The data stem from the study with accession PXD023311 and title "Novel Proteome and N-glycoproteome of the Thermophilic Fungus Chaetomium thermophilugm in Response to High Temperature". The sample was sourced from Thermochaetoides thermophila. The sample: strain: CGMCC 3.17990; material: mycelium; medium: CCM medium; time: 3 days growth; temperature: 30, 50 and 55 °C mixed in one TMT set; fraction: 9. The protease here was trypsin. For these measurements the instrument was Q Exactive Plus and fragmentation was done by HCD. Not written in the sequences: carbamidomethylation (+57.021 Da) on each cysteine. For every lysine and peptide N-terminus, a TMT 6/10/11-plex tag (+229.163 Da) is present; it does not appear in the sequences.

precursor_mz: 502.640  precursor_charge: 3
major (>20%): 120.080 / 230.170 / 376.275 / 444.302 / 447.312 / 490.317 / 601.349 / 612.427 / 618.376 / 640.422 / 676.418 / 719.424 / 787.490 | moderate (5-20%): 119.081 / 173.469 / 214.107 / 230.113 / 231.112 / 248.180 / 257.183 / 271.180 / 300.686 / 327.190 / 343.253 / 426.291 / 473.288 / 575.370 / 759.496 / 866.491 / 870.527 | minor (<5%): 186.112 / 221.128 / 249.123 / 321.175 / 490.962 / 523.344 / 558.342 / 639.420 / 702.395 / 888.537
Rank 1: LTPVFTQNK
Confidence in the match: 99%
Molecular formula: C64[13C]8H118N14[15N]2O18 | Monoisotopic mass: 1504.9019 Da | Share of listed intensity explained: 78% | Bond coverage: 7 of 8 | Taxon: Chaetomium thermophilum
Assignments:
| m/z | ion |
|---|---|
| 640.422 | b4+ |
| 490.317 | y2+ |
| 120.080 | imm F |
| 444.302 | b2+ |
| 376.275 | y1+ |
| 787.490 | b5+ |
| 618.376 | y3+ |
| 230.170 | intact tag |
| 612.427 | a4+ |
| 601.349 | y3-NH3+ |
| 719.424 | y4+ |
| 759.496 | a5+ |
| 230.113 | internal TQ |
| 343.253 | b1+ |
| 426.291 | b2-H2O+ |
| 231.112 | internal FT-H2O |
| 473.288 | y2-NH3+ |
| 866.491 | y5+ |
| 870.527 | b6-H2O+ |
| 523.344 | b3-H2O+ |
| 888.537 | b6+ |
| 249.123 | internal FT |
| 221.128 | internal FT-CO |
| 702.395 | y4-NH3+ |